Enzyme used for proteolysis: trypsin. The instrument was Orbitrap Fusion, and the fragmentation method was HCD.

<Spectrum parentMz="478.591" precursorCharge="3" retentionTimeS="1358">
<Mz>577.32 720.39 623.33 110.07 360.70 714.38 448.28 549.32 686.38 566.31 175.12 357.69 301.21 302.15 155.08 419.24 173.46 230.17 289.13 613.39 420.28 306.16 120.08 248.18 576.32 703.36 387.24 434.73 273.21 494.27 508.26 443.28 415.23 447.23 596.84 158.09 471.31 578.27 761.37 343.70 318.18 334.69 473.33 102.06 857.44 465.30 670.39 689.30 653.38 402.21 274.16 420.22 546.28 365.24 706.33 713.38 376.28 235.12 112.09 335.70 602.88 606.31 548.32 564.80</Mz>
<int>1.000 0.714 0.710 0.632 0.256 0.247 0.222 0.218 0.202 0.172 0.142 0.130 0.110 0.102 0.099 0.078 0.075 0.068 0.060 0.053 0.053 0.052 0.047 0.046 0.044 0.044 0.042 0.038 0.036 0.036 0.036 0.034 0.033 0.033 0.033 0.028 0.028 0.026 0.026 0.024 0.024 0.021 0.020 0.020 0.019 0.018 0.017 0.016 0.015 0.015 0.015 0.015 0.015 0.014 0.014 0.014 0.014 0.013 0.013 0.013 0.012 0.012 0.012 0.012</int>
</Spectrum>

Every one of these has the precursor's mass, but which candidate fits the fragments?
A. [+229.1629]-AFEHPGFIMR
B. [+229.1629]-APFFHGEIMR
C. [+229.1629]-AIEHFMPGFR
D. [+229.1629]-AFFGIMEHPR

[+229.1629]-AFEHPGFIMR, candidate A. Matched ions (b and y): 16 for A, 7 for B, 2 for C and 4 for D.

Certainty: very high
Ion assignments: 102.06 E immonium, 110.07 H immonium, 112.09 R-NH3 immonium, 120.08 F immonium, 155.08 internal PG, 158.09 y1-NH3, 175.12 y1, 230.17 tag ion, 235.12 internal HP, 273.21 a1, 289.13 y2-NH3, 301.21 b1, 302.15 internal PGF, 306.16 y2, 318.18 internal GFI, 357.69 b4++, 360.70 y6++, 402.21 y3-NH3, 415.23 internal PGFI, 419.24 y3, 420.28 a2, 434.73 b6++, 448.28 b2, 508.26 b7++, 546.28 internal PGFIM, 549.32 a3, 564.80 b8++, 566.31 y4, 577.32 b3, 606.31 y5-NH3, 623.33 y5, 686.38 a4, 703.36 y6-NH3, 714.38 b4, 720.39 y6, 857.44 y7